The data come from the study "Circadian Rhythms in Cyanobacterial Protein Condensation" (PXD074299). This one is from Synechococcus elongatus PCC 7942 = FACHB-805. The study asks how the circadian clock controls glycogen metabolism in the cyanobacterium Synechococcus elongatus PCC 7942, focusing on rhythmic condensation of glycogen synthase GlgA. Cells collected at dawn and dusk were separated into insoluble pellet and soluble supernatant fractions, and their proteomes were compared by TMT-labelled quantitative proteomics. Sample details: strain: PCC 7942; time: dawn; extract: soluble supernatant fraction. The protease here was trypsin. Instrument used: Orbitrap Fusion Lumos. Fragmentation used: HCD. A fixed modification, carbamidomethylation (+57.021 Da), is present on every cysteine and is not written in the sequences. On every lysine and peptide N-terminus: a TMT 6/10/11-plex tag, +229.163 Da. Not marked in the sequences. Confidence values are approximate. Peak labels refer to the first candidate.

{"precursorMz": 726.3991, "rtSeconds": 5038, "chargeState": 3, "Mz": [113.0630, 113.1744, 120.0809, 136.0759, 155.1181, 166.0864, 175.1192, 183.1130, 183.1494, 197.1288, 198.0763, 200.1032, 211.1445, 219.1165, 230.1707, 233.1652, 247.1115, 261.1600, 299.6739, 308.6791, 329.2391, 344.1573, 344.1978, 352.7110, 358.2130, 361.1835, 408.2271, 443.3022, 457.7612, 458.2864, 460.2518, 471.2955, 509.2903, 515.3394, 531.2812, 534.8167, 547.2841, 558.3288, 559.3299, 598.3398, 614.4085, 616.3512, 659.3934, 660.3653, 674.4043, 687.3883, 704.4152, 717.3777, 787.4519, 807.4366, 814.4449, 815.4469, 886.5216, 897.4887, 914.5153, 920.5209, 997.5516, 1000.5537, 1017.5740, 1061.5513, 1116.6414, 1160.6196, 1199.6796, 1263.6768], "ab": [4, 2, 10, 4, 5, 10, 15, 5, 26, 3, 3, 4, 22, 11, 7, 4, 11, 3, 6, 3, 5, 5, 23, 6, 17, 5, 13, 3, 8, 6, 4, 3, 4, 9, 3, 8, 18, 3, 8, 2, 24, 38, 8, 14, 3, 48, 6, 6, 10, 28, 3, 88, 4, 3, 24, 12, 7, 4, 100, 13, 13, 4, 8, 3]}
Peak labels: 175.1192: y1+, 361.1835: y3+, 460.2518: y4+, 547.2841: y5+, 660.3653: y6+, 807.4366: y7+, 920.5209: y8+, 1017.5740: y9+, 509.2903: y9++, 1116.6414: y10+, 1263.6768: y11+, 329.2391: b1+, 458.2864: b2+, 559.3299: b3+, 616.3512: b4+, 687.3883: b5+, 815.4469: b6+, 914.5153: b7+, 1061.5513: b8+, 1160.6196: b9+, 344.1573: y3-NH3+, 1000.5537: y9-NH3+, 1199.6796: y11-CH4SO+, 598.3398: b4-H2O+, 897.4887: b7-NH3+, 997.5516: b8-CH4SO+, 659.3934: a5+, 787.4519: a6+, 886.5216: a7+, 183.1494: int PL-CO, 197.1288: int VP, 200.1032: int AQ, 211.1445: int PL, 219.1165: int VM[+15.9949]-CO, 233.1652: int LF-CO, 247.1115: int VM[+15.9949], 261.1600: int LF, 358.2130: int PLF, 471.2955: int PLFI, 558.3288: int PLFIS, 120.0809: F immonium, 230.1707: intact tag
Putative peptide: VETGAQVM[+15.9949]VPLFISVGER (0.99)
Monoisotopic mass: 2176.1765 Da
Error: -0.5 ppm
Bond coverage: 16 of 17
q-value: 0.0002
Protein match: Elongation factor P (efp, Q54760)
Position in protein: 154-171
Species: Synechococcus elongatus
Measured neutral mass: 2176.175 Da
Residues the ladder does not order: G16-E17